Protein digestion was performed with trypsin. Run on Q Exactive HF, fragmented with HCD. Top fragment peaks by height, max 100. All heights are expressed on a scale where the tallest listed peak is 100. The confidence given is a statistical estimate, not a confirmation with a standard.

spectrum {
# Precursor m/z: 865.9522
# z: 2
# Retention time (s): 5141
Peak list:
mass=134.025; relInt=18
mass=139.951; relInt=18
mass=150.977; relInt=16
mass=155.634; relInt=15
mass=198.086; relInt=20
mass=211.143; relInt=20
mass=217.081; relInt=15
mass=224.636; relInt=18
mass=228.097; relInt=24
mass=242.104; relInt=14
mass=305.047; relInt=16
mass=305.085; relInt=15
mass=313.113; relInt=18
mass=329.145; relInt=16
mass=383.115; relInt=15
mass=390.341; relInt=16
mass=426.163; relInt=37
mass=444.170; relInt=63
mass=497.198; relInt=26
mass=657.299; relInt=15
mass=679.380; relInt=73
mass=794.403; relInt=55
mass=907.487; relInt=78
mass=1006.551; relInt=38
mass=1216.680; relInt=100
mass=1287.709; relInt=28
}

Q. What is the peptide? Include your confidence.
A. [Acetyl]-ANTDAPIVLDGGTGFLK
Confidence: 0.99

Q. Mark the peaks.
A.
- 211.143: internal PI
- 217.081: internal TD
- 228.097: b2
- 329.145: b3
- 426.163: b4-H2O
- 444.170: b4
- 497.198: b5-H2O
- 679.380: y7
- 794.403: y8
- 907.487: y9
- 1006.551: y10
- 1216.680: y12
- 1287.709: y13

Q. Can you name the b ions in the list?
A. b2, b3 and b4.

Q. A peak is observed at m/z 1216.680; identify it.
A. Identity of m/z 1216.680: y12 - the last 12 residues (PIVLDGGTGFLK), charge 1+.

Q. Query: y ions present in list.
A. y7, y8, y9, y10, y12 and y13.

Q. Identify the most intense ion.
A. The ion y12 gives the peak at m/z 1216.680; it corresponds to the last 12 residues (PIVLDGGTGFLK), charge 1+.